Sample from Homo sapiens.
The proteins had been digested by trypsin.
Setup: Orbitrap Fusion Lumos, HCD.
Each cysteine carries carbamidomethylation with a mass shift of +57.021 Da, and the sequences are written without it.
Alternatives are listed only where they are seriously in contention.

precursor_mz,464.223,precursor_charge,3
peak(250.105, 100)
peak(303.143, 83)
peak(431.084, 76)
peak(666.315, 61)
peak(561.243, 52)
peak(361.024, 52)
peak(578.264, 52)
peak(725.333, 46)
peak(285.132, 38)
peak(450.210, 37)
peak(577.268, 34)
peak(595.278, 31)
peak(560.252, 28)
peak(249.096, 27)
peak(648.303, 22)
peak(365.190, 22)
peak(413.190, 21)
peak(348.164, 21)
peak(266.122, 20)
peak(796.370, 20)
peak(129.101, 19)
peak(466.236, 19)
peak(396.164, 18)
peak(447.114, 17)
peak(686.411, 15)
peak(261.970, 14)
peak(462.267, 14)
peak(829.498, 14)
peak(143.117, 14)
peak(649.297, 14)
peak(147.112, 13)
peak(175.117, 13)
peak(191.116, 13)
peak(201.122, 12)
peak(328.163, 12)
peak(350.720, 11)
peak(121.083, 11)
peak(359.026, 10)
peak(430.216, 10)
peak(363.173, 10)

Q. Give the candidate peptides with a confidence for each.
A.
- QHVTEAFQFHF (firm)

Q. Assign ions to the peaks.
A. VT internal at 201.122 | b2-NH3 at 249.096 | b2 at 266.122 | y2-H2O at 285.132 | y2 at 303.143 | b3-NH3 at 348.164 | y5++ at 363.173 | b3 at 365.190 | QFH internal at 413.190 | y3 at 450.210 | b4 at 466.236 | y4-H2O at 560.252 | y4-NH3 at 561.243 | b5-H2O at 577.268 | y4 at 578.264 | b5 at 595.278 | b6-H2O at 648.303 | b6 at 666.315 | y5 at 725.333 | y6 at 796.370

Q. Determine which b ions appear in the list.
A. b2, b3, b4, b5 and b6.

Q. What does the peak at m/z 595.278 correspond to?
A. The peak at m/z 595.278 is the ion b5, which here means the first 5 residues (QHVTE), charge 1+.

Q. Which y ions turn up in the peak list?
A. y2, y3, y4, y5 and y6.

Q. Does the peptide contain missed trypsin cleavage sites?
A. Count: 0.